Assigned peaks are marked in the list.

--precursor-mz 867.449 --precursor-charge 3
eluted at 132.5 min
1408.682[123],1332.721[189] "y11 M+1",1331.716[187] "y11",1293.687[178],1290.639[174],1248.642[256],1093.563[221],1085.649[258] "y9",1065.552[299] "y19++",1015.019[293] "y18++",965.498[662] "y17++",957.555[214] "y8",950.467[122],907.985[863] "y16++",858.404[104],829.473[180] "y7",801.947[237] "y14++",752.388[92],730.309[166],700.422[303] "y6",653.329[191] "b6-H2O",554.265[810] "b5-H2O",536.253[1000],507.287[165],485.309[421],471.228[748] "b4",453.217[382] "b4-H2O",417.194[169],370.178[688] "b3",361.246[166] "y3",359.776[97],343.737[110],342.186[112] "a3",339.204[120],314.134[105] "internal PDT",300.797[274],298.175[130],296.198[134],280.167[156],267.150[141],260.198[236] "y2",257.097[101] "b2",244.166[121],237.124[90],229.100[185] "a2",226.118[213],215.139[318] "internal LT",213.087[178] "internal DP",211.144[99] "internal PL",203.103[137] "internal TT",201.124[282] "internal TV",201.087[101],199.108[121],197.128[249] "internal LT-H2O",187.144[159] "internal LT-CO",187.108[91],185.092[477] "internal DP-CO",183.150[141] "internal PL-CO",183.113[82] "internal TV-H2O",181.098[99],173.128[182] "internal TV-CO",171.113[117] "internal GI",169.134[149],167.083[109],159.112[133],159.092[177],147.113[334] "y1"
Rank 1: C(pyrocam)LLTTVDPDTGIMDKKEPLETLK (more likely than not, 75%)

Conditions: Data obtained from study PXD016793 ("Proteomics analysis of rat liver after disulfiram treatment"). The sample analysed here came from Rattus norvegicus. The sample: strain: Sprague-Dawley; material: liver; treatment: none (standard diet alone); dose: 0 mg/kg body weight; medium: standard diet; time: 12 weeks. The protease used was trypsin. Precursors were fragmented using HCD; instrument: Q Exactive.